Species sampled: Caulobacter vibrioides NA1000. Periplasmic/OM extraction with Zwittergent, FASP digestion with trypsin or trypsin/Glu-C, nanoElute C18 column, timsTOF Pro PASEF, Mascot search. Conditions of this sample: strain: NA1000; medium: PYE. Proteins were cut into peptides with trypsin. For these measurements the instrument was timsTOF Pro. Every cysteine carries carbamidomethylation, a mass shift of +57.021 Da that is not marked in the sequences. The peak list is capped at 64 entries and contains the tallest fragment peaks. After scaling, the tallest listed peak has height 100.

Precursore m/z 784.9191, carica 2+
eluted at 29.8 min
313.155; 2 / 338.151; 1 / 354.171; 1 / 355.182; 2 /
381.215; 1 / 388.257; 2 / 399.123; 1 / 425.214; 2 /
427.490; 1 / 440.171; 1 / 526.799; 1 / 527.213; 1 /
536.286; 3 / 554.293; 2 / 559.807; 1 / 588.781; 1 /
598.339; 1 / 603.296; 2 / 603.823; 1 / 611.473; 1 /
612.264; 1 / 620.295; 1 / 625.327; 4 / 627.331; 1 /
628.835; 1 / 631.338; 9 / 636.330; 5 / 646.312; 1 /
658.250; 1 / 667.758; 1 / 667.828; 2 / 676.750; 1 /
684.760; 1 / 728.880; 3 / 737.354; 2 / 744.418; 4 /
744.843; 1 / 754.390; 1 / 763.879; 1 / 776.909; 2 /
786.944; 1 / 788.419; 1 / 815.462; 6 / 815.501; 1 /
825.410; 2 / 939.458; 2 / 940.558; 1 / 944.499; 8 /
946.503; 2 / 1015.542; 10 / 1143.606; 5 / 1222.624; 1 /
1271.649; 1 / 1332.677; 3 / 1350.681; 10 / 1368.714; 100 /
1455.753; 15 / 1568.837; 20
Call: ISPQQAEALNEQLK
Chance of being right: 99%
Not ruled out: n/a
Precursor mass error: +2.0 ppm
Backbone bonds with an ion: 10 of 13
Protein match: Small ribosomal subunit protein bS6 (rpsF, B8GVN6)
Protein positions: 14-27
Organism: Caulobacter vibrioides
Measured neutral mass: 1567.824 Da
What each peak is: 388.257 = y3; 425.214 = internal PQQA; 536.286 = b5-H2O; 554.293 = b5; 625.327 = b6; 627.331 = y11-H2O(2+); 631.338 = y5; 636.330 = y11(2+); 737.354 = b7-NH3; 744.418 = y6; 815.462 = y7; 825.410 = b8; 944.499 = y8; 1015.542 = y9; 1143.606 = y10; 1271.649 = y11; 1350.681 = y12-H2O; 1368.714 = y12; 1455.753 = y13; 1568.837 = parent